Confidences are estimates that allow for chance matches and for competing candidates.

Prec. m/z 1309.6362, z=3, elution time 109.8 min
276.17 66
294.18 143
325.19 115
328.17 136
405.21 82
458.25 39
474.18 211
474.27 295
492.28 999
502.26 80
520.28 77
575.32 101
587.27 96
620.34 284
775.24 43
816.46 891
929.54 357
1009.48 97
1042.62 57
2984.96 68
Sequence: (pyro)-QLPTPMMNIINGGSHADNNVDFQEFMILPVGAPTFK, probability 0.60; else none of these, probability 0.40
Peak identities:
276.17 66 y2-H2O
294.18 143 y2
325.19 115 internal-PVGA
328.17 136 ?
405.21 82 b4-H2O
458.25 39 ?
474.18 211 internal-PMMN
474.27 295 y4-H2O
492.28 999 y4
502.26 80 b5-H2O
520.28 77 b5
575.32 101 ?
587.27 96 internal-PMMNI
620.34 284 y6
775.24 43 ?
816.46 891 y8
929.54 357 y9
1009.48 97 b9
1042.62 57 ?
2984.96 68 ?

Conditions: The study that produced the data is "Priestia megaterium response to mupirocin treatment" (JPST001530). Source organism: Priestia megaterium NBRC 15308 = ATCC 14581. Sample conditions: strain: NBRC 15308 (ATCC 14581). The proteins underwent trypsin digestion. Spectra from Q Exactive.